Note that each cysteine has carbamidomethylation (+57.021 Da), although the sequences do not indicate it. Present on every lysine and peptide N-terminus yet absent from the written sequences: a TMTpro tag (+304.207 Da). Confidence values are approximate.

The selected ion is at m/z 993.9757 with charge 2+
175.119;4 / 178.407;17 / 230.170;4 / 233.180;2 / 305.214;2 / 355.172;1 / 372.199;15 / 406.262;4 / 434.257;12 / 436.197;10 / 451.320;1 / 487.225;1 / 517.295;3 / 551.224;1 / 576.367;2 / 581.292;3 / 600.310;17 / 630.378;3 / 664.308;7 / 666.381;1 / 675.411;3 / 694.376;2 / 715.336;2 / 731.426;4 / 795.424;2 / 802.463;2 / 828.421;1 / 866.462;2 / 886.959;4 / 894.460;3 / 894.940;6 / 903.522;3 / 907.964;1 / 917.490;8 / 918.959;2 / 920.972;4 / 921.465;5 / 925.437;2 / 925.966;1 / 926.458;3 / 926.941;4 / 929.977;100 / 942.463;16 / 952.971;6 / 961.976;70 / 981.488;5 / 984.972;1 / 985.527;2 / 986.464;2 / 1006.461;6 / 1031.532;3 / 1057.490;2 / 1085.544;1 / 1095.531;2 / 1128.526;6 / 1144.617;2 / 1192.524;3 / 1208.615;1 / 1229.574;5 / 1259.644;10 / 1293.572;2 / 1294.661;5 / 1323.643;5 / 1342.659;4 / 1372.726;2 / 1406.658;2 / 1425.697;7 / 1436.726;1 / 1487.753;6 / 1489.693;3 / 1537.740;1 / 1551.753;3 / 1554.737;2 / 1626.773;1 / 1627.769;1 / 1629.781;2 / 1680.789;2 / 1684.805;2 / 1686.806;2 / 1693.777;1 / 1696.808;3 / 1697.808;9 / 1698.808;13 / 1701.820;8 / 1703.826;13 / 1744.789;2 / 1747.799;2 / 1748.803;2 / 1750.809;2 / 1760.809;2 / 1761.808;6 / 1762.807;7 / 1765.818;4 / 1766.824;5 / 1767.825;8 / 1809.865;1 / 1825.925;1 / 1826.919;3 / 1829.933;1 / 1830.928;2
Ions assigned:
175.119	y1
305.214	whole tag
372.199	y3-CH4SO
406.262	a1
434.257	b1
436.197	y3
487.225	y4-CH4SO
517.295	b2-CH4SO
551.224	y4
581.292	b2
600.310	y5-CH4SO
630.378	b3-CH4SO
664.308	y5
666.381	a3
694.376	b3
715.336	y6-CH4SO
731.426	b4-CH4SO
795.424	b4
802.463	b5-CH4SO
828.421	y7-CH4SO
866.462	b5
917.490	b6-CH4SO
942.463	y8-CH4SO
961.976	p-CH4SO++
981.488	b6
984.972	p-H2O++
1006.461	y8
1031.532	b7-CH4SO
1057.490	y9-CH4SO
1095.531	b7
1128.526	y10-CH4SO
1144.617	b8-CH4SO
1192.524	y10
1208.615	b8
1229.574	y11-CH4SO
1259.644	b9-CH4SO
1293.572	y11
1323.643	b9
1342.659	y12-CH4SO
1372.726	b10-CH4SO
1406.658	y12
1436.726	b10
1487.753	b11-CH4SO
1489.693	y13-CH4SO
1551.753	b11
Ranking:
  EM(+15.99)LTADNLDIDNM(+15.99)R - strong, 90%
Formula: C74[13C]7H136N20[15N]2O31S2 | Theoretical neutral mass: 1985.9359 Da | Share of listed intensity explained: 48% | Bond coverage: 12 of 13 | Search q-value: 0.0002 | From protein: Pseudouridylate synthase 7 homolog (PUS7, Q96PZ0) | Taxon: Homo sapiens | Order taken from the database: N12-M13

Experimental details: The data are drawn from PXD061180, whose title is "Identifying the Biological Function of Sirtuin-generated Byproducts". Sampled organism(s): Homo sapiens. Sample conditions: strain: HCT116; material: cell lysate; extract: soluble fraction after 48-58 °C heat gradient; multiplexed treatments: water control, O-acetyl-ADP-ribose, ADP-ribose, nicotinamide, NAD, AMP (1 mM each). The sample was digested using trypsin. The peptide ions were fragmented by HCD; the mass spectrometer was Orbitrap Fusion Lumos.